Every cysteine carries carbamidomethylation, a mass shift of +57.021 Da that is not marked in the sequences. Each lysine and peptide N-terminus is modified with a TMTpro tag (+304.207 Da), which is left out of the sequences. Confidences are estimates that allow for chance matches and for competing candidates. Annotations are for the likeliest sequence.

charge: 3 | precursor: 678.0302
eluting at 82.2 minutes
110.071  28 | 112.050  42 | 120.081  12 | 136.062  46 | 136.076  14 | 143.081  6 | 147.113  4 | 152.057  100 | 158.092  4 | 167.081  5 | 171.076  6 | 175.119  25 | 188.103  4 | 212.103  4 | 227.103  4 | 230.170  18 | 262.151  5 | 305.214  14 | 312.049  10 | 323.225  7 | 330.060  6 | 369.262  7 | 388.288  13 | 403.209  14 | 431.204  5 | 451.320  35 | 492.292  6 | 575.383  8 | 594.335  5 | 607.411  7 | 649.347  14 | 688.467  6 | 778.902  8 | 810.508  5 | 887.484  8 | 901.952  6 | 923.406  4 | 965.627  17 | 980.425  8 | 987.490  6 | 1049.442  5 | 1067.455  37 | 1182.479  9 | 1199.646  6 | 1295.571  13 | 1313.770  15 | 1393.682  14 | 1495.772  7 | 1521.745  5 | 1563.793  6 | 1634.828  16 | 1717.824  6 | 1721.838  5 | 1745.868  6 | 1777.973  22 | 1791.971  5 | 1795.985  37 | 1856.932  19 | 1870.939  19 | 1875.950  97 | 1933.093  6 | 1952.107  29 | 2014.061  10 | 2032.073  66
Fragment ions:
| m/z | ion |
|---|---|
| 120.081 | immonium F |
| 136.076 | immonium Y |
| 158.092 | y1-NH3 |
| 175.119 | y1 |
| 262.151 | y2 |
| 305.214 | intact tag |
| 369.262 | b1 2+ |
| 778.902 | b8 2+ |
| 923.406 | y7 |
| 965.627 | b3 |
| 980.425 | y8 |
| 1049.442 | y9-H2O |
| 1067.455 | y9 |
| 1182.479 | y10 |
| 1295.571 | y11 |
| 1313.770 | b7 |
| 2032.073 | precursor |
Leading candidate: KLDSGGFY[+79.9663]ITSR
Certainty: 0.99
Mods: phosphorylation on Y8
Calculated monoisotopic mass: 2031.0687 Da
Bond coverage: 9 of 11
Protein: Proto-oncogene tyrosine-protein kinase Src (Src, Q9WUD9)
Species: Rattus norvegicus
Order taken from the database: G6-F7, I9-T10

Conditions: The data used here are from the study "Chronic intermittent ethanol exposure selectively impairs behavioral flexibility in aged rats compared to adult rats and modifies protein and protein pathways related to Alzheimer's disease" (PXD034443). The sample was taken from Rattus norvegicus. Experimental condition: material: hippocampus; time: young adult (8 weeks old at start); extract: phosphopeptide enrichment; tmt mix: ethanol gavage and water gavage rats; fraction: 10. Cleaved with trypsin. The instrument used was Q Exactive HF.